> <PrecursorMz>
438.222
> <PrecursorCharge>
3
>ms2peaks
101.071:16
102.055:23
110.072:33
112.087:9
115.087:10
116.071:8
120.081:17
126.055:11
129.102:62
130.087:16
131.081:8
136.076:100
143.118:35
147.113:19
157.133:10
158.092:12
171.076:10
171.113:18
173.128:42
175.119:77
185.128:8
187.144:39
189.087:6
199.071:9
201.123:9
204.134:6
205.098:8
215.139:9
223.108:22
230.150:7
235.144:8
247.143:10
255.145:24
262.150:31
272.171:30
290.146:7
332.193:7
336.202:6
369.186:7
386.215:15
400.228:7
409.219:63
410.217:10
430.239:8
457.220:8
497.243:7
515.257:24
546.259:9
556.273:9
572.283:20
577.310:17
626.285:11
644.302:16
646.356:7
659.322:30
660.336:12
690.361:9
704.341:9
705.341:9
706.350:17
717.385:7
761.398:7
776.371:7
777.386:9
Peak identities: 102.06: immonium E; 112.09: immonium R-NH3; 136.08: immonium Y; 158.09: y1-NH3; 175.12: y1; 230.15: b2; 255.15: y2-NH3; 272.17: y2; 369.19: y3-NH3; 386.22: y3; 497.24: y4-H2O; 515.26: y4; 556.27: b4; 626.29: y5-H2O; 644.30: y5
Proposed peptide: KTYYLEENPR (99%)
PTMs: none | Formula: C59H89N15O19 | Theoretical neutral mass: 1311.6459 Da | Cleavages seen: 7 of 9 | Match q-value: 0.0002 | Source protein: 2-isopropylmalate synthase (leu-4, Q7SFM2) | Location: 443-452 | Species: Neurospora crassa | Precursor neutral mass: 1311.644 Da

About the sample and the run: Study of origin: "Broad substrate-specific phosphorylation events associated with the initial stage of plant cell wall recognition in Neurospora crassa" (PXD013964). The sample originates from Neurospora crassa. The sample: strain: FGSC 2489; genotype: wild type; medium: Vogel's salts, pre-grown on 2% sucrose; treatment: glucomannodextrins; dose: 2 mM; time: 2 minute. Protein digestion was performed with trypsin. Instrument | Q Exactive.